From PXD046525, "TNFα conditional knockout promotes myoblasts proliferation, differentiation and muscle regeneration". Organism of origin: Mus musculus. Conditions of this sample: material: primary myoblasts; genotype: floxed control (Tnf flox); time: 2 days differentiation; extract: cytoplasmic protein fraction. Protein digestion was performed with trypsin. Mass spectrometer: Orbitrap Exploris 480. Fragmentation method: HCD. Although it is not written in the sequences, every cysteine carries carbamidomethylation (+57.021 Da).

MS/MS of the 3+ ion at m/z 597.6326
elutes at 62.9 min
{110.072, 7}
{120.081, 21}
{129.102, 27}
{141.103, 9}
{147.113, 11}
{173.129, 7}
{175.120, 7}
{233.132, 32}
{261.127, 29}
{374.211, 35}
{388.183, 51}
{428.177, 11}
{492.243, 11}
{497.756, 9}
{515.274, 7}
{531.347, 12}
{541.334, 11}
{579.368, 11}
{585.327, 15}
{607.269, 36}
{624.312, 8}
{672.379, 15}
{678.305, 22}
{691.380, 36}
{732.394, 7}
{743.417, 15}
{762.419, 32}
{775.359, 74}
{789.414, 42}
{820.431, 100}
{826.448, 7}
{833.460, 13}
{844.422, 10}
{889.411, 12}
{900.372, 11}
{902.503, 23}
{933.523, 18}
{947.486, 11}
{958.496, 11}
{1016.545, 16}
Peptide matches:
#1 KDLDIFGLNPADESTR	strong, 90%
Matched intensity: 40%
Backbone bonds with an ion: 9 of 15
Protein's organism: Mus musculus
Precursor neutral mass: 1789.876 Da
Annotated peaks:
{110.072, 7} = n/a
{120.081, 21} = F immonium
{129.102, 27} = n/a
{141.103, 9} = n/a
{147.113, 11} = n/a
{173.129, 7} = n/a
{175.120, 7} = y1
{233.132, 32} = n/a
{261.127, 29} = n/a
{374.211, 35} = n/a
{388.183, 51} = y7^2
{428.177, 11} = n/a
{492.243, 11} = y4
{497.756, 9} = n/a
{515.274, 7} = n/a
{531.347, 12} = n/a
{541.334, 11} = n/a
{579.368, 11} = n/a
{585.327, 15} = b5
{607.269, 36} = y5
{624.312, 8} = n/a
{672.379, 15} = n/a
{678.305, 22} = y6
{691.380, 36} = n/a
{732.394, 7} = b6
{743.417, 15} = n/a
{762.419, 32} = n/a
{775.359, 74} = y7
{789.414, 42} = b7
{820.431, 100} = n/a
{826.448, 7} = n/a
{833.460, 13} = n/a
{844.422, 10} = n/a
{889.411, 12} = y8
{900.372, 11} = n/a
{902.503, 23} = b8
{933.523, 18} = n/a
{947.486, 11} = n/a
{958.496, 11} = n/a
{1016.545, 16} = b9
Likely also present: KLALDMATNAACASLLK, 3+, precursor 597.66. Ions: 147.11 (y1); 541.33 (b5); 672.38 (b6); 691.38 (y6); 743.42 (b7); 762.42 (y7); 833.46 (y8)